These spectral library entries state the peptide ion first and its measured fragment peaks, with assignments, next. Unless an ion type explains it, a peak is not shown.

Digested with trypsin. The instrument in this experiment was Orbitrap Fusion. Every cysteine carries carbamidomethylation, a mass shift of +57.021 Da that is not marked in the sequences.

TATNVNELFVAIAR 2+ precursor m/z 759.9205
173.09 23 b2
175.12 18 y1
216.10 20 int. TN
430.28 15 y4
676.41 53 y6
789.50 44 y7
1032.57 100 y9
1245.69 18 y11
Reliability: almost certain, 99%

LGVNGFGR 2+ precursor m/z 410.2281
158.09 7 y1-NH3
171.11 15 b2
175.12 35 y1
215.11 7 y2-NH3
232.14 5 y2
362.18 5 y3-NH3
436.23 41 y4
533.25 21 y5-NH3
550.27 68 y5
649.34 17 y6
706.36 100 y7
Reliability: almost certain, 99%

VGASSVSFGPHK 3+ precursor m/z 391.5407
157.10 22 b2
159.11 12 int. SV-CO
187.11 12 int. SV
235.12 19 int. PH
266.16 13 y2-H2O
284.17 22 y2
381.22 18 y3
438.25 24 y4
585.32 27 y5
672.34 100 y6
771.42 19 y7
Reliability: almost certain, 99%

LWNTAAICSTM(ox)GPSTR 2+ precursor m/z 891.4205
159.09 35 imm W
175.12 28 y1
216.10 38 int. NT
272.18 48 a2
287.13 24 int. NTA
300.17 64 b2
358.17 22 int. NTAA
414.21 10 b3
517.27 30 y5
586.30 8 b5
640.31 20 b6-NH3
657.33 8 b6
701.36 21 y7-CH4SO
765.36 10 y7
788.39 23 y8-CH4SO
852.39 28 y8
948.42 62 y9-CH4SO
1012.42 100 y9
1125.50 66 y10
1132.54 75 y11-CH4SO
1196.53 77 y11
1267.58 33 y12
1304.62 25 y13-CH4SO
1368.64 31 y13
1418.67 25 y14-CH4SO
1419.66 31 b13
1465.65 10 y14-NH3
1482.68 38 y14
Reliability: almost certain, 99%